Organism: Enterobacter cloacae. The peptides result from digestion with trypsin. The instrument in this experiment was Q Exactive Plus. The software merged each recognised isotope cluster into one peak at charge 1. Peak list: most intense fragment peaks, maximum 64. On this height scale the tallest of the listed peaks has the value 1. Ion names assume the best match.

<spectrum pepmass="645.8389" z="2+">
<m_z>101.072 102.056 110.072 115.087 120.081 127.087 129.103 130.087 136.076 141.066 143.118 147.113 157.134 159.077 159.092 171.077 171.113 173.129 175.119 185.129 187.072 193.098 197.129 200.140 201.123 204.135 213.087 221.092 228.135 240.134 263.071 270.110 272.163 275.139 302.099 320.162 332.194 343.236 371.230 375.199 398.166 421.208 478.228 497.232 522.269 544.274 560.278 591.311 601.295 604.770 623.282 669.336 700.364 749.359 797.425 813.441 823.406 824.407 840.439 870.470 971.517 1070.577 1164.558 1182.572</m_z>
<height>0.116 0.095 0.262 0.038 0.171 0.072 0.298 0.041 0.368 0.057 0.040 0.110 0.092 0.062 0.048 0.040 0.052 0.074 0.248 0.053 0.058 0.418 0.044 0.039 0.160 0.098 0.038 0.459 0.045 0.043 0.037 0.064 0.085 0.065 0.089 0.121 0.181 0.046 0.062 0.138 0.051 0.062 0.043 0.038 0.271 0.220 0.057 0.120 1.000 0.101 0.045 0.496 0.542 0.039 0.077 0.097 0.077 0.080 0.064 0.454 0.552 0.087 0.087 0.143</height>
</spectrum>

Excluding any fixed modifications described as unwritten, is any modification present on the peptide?
No.

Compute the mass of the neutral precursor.
Mass (neutral) 1289.663 Da, computed as (m/z − 1.00728) × 2.

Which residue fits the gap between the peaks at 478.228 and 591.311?
gap=113.083; residue=leucine or isoleucine (L/I); residue mass=113.084

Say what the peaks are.
147.113: y1
204.135: y2
332.194: y4
544.274: y6
601.295: y7
700.364: y8
813.441: y9
870.470: y10
971.517: y11
1070.577: y12
221.092: b2
320.162: b3
421.208: b4
478.228: b5
591.311: b6
129.103: y1-18
130.087: y1-17
193.098: a2
141.066: internal-TG-18
143.118: internal-GL-28
159.077: internal-TG
171.113: internal-GL
173.129: internal-VT-28
201.123: internal-VT
213.087: internal-PD
270.110: internal-GPD
272.163: internal-TGL
371.230: internal-VTGL
398.166: internal-PDGAG
136.076: immonium Y

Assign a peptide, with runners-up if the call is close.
{"GYVTGLVGPDGAGK": 0.99}

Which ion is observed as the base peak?
The m/z 601.295 peak is y7, meaning the last 7 residues (GPDGAGK), charge 1+.

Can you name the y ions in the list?
y1, y2, y4, y6, y7, y8, y9, y10, y11 and y12.

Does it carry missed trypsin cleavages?
No.